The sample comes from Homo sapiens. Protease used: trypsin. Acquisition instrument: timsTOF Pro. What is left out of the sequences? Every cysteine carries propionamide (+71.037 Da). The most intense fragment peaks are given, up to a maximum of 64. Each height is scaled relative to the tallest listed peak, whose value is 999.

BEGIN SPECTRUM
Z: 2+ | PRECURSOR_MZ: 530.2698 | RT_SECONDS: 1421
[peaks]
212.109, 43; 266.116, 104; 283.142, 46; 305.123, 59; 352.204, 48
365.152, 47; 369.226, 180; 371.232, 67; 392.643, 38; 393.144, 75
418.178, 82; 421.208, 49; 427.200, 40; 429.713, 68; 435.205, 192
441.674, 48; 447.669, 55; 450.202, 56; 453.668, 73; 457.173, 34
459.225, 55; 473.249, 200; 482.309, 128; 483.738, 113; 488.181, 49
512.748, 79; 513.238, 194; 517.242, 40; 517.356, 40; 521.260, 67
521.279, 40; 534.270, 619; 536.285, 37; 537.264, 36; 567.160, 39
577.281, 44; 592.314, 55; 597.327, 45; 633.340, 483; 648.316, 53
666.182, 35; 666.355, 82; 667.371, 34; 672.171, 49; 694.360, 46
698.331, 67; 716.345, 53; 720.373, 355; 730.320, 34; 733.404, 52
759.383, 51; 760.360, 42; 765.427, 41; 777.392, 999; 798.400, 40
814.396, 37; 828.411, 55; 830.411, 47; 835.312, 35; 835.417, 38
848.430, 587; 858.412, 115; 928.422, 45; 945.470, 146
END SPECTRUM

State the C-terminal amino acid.
R, that is, arginine.

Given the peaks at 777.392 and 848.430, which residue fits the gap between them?
The interval measures 71.038 and matches alanine (A), residue mass 71.037.

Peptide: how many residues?
It contains 10 residues.

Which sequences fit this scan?
- NPAGSVVMER | secure

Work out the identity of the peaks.
b3-NH3	266.116
b3	283.142
y3-NH3	418.178
b5	427.200
y3	435.205
internal VVME	459.225
y9++	473.249
y4-NH3	517.242
parent-H2O++	521.260
y4	534.270
y5	633.340
y6	720.373
y7-H2O	759.383
y7-NH3	760.360
y7	777.392
y8-H2O	830.411
y8	848.430
y9	945.470

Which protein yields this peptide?
Pyridoxal kinase (PDXK, O00764), residues 209 to 218.

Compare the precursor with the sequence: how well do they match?
The m/z should be 530.2662 in theory, so the error is +6.8 ppm.

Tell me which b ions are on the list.
b3 and b5.